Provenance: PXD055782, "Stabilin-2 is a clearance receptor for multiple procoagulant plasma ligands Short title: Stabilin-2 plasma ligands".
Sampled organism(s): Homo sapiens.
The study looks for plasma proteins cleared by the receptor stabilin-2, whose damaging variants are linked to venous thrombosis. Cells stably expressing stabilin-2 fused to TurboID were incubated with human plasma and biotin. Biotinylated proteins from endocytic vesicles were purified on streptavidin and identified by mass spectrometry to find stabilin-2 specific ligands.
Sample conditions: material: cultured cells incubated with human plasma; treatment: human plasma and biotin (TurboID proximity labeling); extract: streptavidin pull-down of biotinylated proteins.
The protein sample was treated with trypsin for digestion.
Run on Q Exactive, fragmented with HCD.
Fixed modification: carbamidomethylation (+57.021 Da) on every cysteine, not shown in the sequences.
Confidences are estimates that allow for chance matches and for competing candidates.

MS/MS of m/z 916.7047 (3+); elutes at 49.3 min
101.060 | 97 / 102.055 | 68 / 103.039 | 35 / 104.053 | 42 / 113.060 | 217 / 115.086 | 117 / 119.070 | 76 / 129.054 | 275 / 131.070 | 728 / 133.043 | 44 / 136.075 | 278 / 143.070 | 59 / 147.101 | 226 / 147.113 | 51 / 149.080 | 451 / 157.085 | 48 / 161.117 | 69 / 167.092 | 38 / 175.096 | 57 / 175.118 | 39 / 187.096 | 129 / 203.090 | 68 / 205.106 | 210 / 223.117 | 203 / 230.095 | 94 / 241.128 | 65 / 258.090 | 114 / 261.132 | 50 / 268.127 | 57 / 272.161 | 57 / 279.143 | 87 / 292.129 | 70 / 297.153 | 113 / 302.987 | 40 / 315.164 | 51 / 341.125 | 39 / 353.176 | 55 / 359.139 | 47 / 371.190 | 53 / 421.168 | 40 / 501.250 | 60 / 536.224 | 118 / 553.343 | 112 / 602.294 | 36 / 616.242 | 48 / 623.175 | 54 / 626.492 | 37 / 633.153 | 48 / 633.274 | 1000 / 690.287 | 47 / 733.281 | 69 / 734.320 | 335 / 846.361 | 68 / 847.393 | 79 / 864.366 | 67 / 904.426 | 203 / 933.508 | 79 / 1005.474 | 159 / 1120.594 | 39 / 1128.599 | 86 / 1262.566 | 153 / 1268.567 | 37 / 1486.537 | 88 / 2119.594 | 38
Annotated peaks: 175.118 [y1 +R] | 536.224 [y5] | 633.274 [y6 +P] | 734.320 [y7 +T] | 847.393 [y8 +L] | 904.426 [y9 +G] | 1005.474 [y10 +T] | 1262.566 [y12 +PC] | 292.129 [b3 +AGY] | 421.168 [b4 +E] | 864.366 [b9] | 1486.537 [b14] | 616.242 [y6-NH3] | 733.281 [b8-H2O] | 846.361 [b9-H2O] | 272.161 [int GTL] | 341.125 [int PCT-H2O] | 359.139 [int PCT] | 102.055 [imm(E)] | 104.053 [imm(M)] | 133.043 [imm(C(cam))] | 136.075 [imm(Y)]
Sequence: AGYEGDGTLCSEMDPCTGLTPGGCSR
Est. probability: 90%
Elemental formula: C108H170N32O44S4 | Theoretical neutral mass: 2747.0932 Da | Explained intensity: 40% | Bond coverage: 11 of 25 | Protein: Stabilin-2 (STAB2, Q8WWQ8) | Position in protein: 856-881 | Taxon: Homo sapiens | Observed mass: 2747.092 Da